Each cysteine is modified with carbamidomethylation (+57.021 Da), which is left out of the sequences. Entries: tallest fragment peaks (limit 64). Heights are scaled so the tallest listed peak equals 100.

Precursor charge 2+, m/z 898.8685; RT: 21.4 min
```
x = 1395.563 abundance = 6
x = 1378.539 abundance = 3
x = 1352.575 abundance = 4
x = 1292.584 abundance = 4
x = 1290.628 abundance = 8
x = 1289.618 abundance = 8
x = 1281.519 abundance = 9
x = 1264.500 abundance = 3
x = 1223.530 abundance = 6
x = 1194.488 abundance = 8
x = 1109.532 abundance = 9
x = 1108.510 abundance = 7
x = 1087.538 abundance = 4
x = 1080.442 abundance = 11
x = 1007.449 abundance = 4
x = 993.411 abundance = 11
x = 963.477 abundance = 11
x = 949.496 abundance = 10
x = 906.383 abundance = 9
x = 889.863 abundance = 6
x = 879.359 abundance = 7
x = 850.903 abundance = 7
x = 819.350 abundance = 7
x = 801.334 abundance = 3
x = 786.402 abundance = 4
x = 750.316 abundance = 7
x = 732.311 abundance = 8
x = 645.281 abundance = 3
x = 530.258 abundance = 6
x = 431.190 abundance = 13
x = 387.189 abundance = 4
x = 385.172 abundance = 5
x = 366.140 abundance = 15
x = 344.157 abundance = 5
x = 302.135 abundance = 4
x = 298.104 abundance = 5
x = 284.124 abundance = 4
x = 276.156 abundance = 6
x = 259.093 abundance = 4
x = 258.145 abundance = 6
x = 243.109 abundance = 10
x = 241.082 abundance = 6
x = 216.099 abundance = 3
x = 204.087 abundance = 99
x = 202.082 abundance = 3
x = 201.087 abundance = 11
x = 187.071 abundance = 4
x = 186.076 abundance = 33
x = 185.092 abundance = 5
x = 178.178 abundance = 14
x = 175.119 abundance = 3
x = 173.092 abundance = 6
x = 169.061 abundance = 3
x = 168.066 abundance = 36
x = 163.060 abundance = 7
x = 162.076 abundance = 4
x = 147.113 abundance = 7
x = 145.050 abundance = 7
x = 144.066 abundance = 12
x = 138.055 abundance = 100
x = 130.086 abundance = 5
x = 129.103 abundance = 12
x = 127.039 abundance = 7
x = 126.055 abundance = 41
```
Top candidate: EGEEEDTKESEEEEK
Estimated probability: 90%
Mods: none
Formula: C70H109N17O38
Monoisotopic mass: 1795.7119 Da
Mass error: +5.8 ppm
Explained intensity: 14%
Bonds covered: 9 of 14
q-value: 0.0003
Source protein: Neurofilament light polypeptide (Nefl, P08551)
Protein positions: 514-528
Organism: Mus musculus
Annotation:
129.103 → y1-H2O
732.311 → y6-H2O
750.316 → y6
879.359 → y7
1108.510 → y9
147.113 → y1
1223.530 → y10
889.863 → prec-H2O++
258.145 → y2-H2O
276.156 → y2
298.104 → b3-H2O
130.086 → y1-NH3
187.071 → b2
1352.575 → y11
1007.449 → y8
387.189 → y3-H2O
169.061 → b2-H2O

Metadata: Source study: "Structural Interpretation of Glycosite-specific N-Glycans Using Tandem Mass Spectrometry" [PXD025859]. Proteolysis was carried out with trypsin. Instrument = Orbitrap Fusion Lumos; fragmentation = HCD.